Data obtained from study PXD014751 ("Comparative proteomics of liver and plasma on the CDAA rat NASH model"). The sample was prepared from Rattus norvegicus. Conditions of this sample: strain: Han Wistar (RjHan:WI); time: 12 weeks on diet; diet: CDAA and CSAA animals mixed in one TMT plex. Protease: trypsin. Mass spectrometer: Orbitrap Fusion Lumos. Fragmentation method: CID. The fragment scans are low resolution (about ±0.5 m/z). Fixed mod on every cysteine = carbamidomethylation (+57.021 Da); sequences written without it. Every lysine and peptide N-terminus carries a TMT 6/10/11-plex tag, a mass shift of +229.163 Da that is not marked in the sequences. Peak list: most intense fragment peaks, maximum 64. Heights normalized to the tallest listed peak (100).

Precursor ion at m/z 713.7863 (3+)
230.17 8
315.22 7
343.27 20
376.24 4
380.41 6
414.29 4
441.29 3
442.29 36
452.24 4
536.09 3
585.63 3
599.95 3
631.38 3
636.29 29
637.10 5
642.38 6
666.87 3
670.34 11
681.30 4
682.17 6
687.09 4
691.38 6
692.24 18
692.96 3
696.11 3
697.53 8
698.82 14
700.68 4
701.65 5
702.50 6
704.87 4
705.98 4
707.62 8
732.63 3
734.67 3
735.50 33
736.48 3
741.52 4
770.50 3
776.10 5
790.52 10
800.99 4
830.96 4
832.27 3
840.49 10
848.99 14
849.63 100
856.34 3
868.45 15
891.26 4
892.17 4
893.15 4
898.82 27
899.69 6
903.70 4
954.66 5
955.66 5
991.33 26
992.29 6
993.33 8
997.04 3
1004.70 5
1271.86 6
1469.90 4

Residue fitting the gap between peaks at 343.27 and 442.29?
Gap of 99.02 observed, consistent with residue mass 99.07 for valine (V).

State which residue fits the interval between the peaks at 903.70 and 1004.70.
The match is threonine (T): gap 101.00, residue mass 101.05.

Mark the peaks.
a(1) at 315.22; b(1) at 343.27; y(1) at 376.24; a(2) at 414.29; b(2) at 442.29; y(8)^2+ at 636.29; a(4) at 642.38; b(4) at 670.34; y(9)^2+ at 687.09; y(10)^2+ at 735.50; y(3) at 790.52; y(11)^2+ at 800.99; a(6) or y(12)-18^2+ at 840.49; y(12)^2+ at 849.63; b(6) at 868.45; y(13)^2+ at 898.82; y(4) at 903.70; y(5) at 1004.70; y(8) at 1271.86; y(10) at 1469.90

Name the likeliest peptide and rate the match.
1. LVPMPTPGLTLGKK, high

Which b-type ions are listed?
b1, b2, b4 and b6.